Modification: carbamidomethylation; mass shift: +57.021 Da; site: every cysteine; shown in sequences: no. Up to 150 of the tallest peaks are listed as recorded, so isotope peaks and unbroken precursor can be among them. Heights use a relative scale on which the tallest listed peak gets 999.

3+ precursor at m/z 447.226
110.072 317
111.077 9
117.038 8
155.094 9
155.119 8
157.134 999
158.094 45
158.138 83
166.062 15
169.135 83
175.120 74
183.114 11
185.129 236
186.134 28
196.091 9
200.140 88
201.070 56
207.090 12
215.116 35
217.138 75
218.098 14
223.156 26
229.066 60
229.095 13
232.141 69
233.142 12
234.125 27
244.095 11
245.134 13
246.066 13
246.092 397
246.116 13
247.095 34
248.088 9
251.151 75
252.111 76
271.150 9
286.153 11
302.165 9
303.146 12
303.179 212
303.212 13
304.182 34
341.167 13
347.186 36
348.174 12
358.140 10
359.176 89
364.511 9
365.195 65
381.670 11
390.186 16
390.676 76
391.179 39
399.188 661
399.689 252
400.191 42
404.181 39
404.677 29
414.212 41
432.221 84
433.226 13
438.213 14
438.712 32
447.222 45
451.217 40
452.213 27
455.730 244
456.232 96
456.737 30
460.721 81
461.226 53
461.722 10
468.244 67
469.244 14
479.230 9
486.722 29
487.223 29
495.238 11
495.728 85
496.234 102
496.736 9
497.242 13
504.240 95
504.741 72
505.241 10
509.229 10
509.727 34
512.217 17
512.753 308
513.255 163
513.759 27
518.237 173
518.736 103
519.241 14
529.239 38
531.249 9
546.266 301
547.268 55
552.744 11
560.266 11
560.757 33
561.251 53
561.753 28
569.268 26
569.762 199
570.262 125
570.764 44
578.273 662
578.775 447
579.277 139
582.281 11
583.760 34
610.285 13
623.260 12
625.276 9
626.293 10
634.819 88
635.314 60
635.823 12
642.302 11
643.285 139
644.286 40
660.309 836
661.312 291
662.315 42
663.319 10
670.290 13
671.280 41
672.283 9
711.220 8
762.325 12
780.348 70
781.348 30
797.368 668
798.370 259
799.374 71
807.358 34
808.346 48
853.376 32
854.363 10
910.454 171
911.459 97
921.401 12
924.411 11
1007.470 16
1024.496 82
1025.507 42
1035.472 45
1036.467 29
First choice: ALMNLHNNEAGR
Reliability: near certain
Alternative assignments: none
Chemical formula: C54H90N20O18S; Backbone bonds with an ion: 11 of 11; Protein: Protein Wnt-4 (WNT4, P56705); Position in protein: 184-195; Observed mass: 1338.656 Da
Annotated peaks: 175.12 [y1], 232.14 [y2], 303.18 [y3], 432.22 [y4], 546.27 [y5], 660.31 [y6], 797.37 [y7], 399.19 [y7^2], 910.45 [y8], 455.73 [y8^2], 1024.50 [y9], 512.75 [y9^2], 578.27 [y10^2], 634.82 [y11^2], 185.13 [b2], 158.09 [y1-17], 215.12 [y2-17], 286.15 [y3-17], 414.21 [y4-18], 529.24 [y5-17], 642.30 [y6-18], 643.29 [y6-17], 780.35 [y7-17], 390.19 [y7-18^2], 390.68 [y7-17^2], 1007.47 [y9-17], 504.24 [y9-17^2], 569.27 [y10-18^2], 569.76 [y10-17^2], 157.13 [a2], 447.22 [parent^3], 217.14 [internal-LM-28], 218.10 [internal-MN-28], 223.16 [internal-LH-28], 229.10 [internal-NN], 244.10 [internal-NE], 245.13 [internal-LM], 246.09 [internal-MN], 251.15 [internal-LH], 252.11 [internal-HN], 358.14 [internal-NNE], 359.18 [internal-LMN], 365.20 [internal-NLH], 496.23 [internal-MNLH], 110.07 [Imm-H], 111.08 [Imm-H isotope], 158.14 [a2 isotope], 186.13 [b2 isotope], 233.14 [y2 isotope], 247.10 [internal-MN isotope], 304.18 [y3 isotope], 391.18 [y7-17^2 isotope], 399.69 [y7^2 isotope], 400.19 [y7^2 2nd isotope], 433.23 [y4 isotope], 456.23 [y8^2 isotope], 456.74 [y8^2 2nd isotope], 497.24 [internal-MNLH isotope], 504.74 [y9-17^2 isotope], 505.24 [y9-17^2 2nd isotope], 513.26 [y9^2 isotope], 513.76 [y9^2 2nd isotope], 547.27 [y5 isotope], 570.26 [y10-17^2 isotope], 570.76 [y10-17^2 2nd isotope], 578.78 [y10^2 isotope], 579.28 [y10^2 2nd isotope], 644.29 [y6-17 isotope], 661.31 [y6 isotope], 662.32 [y6 2nd isotope], 663.32 [y6 3rd isotope], 781.35 [y7-17 isotope], 798.37 [y7 isotope], 799.37 [y7 2nd isotope], 911.46 [y8 isotope], 1025.51 [y9 isotope]

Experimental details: Organism: Homo sapiens. Proteolysis was carried out with trypsin. Fragmentation technique: HCD.